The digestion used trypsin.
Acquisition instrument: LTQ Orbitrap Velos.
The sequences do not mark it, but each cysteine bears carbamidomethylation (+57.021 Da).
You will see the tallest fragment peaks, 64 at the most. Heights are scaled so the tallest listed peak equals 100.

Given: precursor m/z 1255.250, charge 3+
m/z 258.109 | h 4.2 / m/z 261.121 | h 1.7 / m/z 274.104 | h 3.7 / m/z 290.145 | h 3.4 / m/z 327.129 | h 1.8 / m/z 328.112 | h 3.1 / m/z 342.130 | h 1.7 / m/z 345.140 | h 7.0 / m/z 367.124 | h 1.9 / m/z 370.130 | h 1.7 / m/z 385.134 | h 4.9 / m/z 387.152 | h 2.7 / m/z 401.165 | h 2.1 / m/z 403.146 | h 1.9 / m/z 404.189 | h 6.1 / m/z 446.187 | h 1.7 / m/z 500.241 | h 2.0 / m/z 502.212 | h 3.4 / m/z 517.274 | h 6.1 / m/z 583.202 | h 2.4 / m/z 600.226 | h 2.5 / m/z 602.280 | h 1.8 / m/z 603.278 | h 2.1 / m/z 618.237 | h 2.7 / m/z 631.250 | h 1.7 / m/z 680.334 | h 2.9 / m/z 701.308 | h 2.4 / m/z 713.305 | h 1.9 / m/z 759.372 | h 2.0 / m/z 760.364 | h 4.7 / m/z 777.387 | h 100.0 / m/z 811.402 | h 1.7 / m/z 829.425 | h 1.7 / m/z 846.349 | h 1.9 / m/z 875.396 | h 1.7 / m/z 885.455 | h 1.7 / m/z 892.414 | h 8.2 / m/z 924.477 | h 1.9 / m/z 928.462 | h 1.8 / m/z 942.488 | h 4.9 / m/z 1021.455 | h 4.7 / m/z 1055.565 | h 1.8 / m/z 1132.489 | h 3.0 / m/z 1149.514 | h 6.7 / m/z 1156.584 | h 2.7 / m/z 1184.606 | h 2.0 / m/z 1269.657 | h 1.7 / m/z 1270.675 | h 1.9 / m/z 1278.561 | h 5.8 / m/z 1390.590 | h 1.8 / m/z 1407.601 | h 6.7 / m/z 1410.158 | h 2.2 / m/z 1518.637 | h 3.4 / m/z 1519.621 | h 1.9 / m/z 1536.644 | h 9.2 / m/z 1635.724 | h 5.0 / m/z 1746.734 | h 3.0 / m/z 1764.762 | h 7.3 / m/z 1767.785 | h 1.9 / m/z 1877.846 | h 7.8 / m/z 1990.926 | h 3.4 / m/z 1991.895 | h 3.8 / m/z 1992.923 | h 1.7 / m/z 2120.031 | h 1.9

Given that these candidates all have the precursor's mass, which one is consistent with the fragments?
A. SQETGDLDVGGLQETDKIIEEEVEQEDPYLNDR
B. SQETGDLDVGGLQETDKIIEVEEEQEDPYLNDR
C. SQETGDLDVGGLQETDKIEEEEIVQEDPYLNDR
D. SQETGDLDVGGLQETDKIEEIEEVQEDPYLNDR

Answer: B

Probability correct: 99%
Ions assigned:
777.387: y6
1536.644: y12
892.414: y7
1877.846: y15
1764.762: y14
345.140: b3
1407.601: y11
1149.514: y9
404.189: y3
517.274: y4
1278.561: y10
1635.724: y13
1021.455: y8
760.364: y6-NH3
258.109: internal QE
274.104: internal TGD
290.145: y2
1518.637: y12-H2O
1990.926: y16
328.112: b3-NH3
1132.489: y9-NH3
1746.734: y14-H2O
680.334: y5
618.237: b6
387.152: internal EEQ
600.226: b6-H2O
1410.158: y24^2
401.165: internal GDLD
603.278: internal PYLND
500.241: y4-NH3
759.372: y6-H2O
713.305: b7-H2O
846.349: b8
403.146: internal ETGD
1519.621: y12-NH3
1390.590: y11-NH3
327.129: b3-H2O
261.121: internal PY
342.130: internal EDP
875.396: y7-NH3
446.187: b4